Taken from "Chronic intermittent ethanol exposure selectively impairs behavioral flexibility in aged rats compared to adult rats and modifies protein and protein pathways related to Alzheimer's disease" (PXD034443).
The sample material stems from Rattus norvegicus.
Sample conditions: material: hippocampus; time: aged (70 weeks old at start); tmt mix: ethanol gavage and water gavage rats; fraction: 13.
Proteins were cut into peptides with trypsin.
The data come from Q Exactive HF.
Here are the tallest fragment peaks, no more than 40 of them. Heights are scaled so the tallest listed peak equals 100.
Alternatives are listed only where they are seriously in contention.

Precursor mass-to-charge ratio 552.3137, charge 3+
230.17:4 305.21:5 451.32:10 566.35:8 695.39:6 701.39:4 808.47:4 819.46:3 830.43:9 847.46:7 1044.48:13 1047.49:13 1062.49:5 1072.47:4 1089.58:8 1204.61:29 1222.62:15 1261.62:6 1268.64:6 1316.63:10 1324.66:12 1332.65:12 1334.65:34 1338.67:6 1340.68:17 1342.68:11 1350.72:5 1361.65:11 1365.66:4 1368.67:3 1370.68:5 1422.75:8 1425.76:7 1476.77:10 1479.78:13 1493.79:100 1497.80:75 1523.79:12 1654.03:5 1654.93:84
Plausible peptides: {"(+304.21)-QREELEDK(+304.21)": 0.90}
PTMs: a TMTpro tag on the N-terminus and a TMTpro tag on K8; Calculated monoisotopic mass: 1653.9183 Da; Error: +0.6 ppm; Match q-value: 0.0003; Measured neutral mass: 1653.919 Da; Order taken from the database: Q1-E4
Peak annotations:
- tag ion, 305.21
- y1, 451.32
- y2, 566.35
- y3, 695.39
- b3-17, 701.39
- y4, 808.47
- a4, 819.46
- b4-17, 830.43
- b4, 847.46
- b6, 1089.58
- b7, 1204.61
- p, 1654.93